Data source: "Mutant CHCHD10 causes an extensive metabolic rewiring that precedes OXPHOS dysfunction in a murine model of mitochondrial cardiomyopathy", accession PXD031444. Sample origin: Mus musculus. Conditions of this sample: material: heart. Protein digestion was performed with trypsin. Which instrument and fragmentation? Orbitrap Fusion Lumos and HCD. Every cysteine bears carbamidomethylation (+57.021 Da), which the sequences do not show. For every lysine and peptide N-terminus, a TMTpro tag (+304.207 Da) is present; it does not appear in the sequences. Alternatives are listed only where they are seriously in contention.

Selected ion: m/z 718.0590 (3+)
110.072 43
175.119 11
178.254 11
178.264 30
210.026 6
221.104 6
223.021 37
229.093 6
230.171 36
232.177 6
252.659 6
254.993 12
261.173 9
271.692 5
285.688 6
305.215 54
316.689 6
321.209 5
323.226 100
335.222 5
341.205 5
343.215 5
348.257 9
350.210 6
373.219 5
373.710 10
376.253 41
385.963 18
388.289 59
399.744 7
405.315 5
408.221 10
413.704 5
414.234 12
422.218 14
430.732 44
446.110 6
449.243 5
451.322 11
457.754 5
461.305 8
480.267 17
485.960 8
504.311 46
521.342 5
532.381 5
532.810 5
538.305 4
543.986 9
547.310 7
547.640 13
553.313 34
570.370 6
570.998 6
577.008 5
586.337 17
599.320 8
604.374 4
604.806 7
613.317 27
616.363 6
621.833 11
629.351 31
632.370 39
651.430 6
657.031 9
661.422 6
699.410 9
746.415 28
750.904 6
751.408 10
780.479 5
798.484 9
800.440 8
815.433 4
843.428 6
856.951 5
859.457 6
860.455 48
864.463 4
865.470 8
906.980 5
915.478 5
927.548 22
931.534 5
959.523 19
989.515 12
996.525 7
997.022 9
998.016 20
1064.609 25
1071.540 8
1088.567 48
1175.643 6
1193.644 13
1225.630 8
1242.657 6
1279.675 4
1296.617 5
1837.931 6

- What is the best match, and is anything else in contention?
  * AQQNNVEHKVETF, probability 0.99

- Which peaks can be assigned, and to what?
  110.072 -> immonium H, 305.215 -> intact tag, 348.257 -> a1, 376.253 -> b1, 504.311 -> b2, 532.810 -> y6++, 604.374 -> a3, 604.806 -> b8-NH3++, 613.317 -> b8++, 632.370 -> b3, 661.422 -> internal KVE, 699.410 -> internal EHK, 746.415 -> b4, 798.484 -> internal VEHK, 843.428 -> b5-NH3, 860.455 -> b5, 927.548 -> y5, 931.534 -> a6, 959.523 -> b6, 1064.609 -> y6, 1071.540 -> b7-NH3, 1088.567 -> b7, 1175.643 -> y7-H2O, 1193.644 -> y7, 1225.630 -> b8